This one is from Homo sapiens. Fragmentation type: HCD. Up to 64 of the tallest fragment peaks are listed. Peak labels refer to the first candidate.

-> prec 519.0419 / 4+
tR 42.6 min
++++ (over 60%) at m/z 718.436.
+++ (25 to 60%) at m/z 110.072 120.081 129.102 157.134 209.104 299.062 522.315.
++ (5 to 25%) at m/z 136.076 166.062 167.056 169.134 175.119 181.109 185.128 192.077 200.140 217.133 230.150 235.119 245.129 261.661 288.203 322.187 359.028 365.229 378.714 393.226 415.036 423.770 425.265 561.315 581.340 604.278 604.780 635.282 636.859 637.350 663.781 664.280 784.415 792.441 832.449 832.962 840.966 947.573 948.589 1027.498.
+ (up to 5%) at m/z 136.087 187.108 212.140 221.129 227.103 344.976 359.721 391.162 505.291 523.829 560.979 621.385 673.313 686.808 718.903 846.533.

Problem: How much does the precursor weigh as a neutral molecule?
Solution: 2072.138 Da, from (m/z − 1.00728) × 4.

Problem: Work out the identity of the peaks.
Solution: 718.436 y6 | 522.315 y4 | 110.072 Imm-H | 120.081 Imm-F | 209.104 int. AH | 157.134 a2 | 840.966 y14^2 | 230.150 int. TK | 637.350 b6 | 393.226 b4 | 181.109 int. AH-CO | 235.119 int. HP | 185.128 b2 | 365.229 a4 | 784.415 b7 | 947.573 y8 | 635.282 int. PFFQD | 217.133 int. PF-CO | 245.129 int. PF | 175.119 y1 | 425.265 y3 | 261.661 y4^2 | 1027.498 b9 | 288.203 y2 | 581.340 y10^2 | 561.315 y14^3 13C | 423.770 y7^2 | 322.187 int. LAH | 792.441 y13^2 | 832.449 y14-NH3^2 | 636.859 y11-NH3^2 | 560.979 y14^3 | 718.903 y12^2 | 846.533 y7 | 391.162 int. FQD | 505.291 y4-NH3 | 523.829 y9^2 | 621.385 y5 | 359.721 y6^2 | 212.140 int. TK-H2O

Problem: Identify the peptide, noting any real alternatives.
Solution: {"ALAHPFFQDVTKPVPHLR": "near certain, 99%"}

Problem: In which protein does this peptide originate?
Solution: Cyclin-dependent kinase 2 (CDK2, P24941), residues 280 to 297.